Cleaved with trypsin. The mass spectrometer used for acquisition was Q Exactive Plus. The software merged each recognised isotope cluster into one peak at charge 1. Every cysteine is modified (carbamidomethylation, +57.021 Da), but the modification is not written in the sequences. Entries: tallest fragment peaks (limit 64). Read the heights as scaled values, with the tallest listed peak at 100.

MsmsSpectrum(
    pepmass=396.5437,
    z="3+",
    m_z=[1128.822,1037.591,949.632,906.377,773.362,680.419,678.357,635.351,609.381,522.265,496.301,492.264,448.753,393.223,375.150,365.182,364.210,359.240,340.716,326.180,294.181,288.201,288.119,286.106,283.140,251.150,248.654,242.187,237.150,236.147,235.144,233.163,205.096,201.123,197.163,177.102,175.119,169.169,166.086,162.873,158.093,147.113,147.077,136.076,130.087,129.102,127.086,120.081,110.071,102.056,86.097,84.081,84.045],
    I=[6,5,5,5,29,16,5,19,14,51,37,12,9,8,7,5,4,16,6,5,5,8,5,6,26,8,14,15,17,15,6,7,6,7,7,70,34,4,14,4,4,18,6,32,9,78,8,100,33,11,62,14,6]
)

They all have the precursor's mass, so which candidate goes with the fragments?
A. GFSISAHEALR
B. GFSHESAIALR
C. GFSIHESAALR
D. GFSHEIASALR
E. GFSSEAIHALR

The answer is E.

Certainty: secure, 99%
Peak annotations: 84.045: immonium E-H2O, 86.097: immonium L/I, 102.056: immonium E, 110.071: immonium H, 120.081: immonium F, 158.093: y1-NH3, 175.119: y1, 177.102: a2, 205.096: b2, 248.654: y4(2+), 251.150: int(IH), 288.119: int(SEA), 288.201: y2, 340.716: y6(2+), 359.240: y3, 375.150: int(SSEA), 393.223: int(AIHA), 448.753: y8(2+), 492.264: y9(2+), 496.301: y4, 609.381: y5, 680.419: y6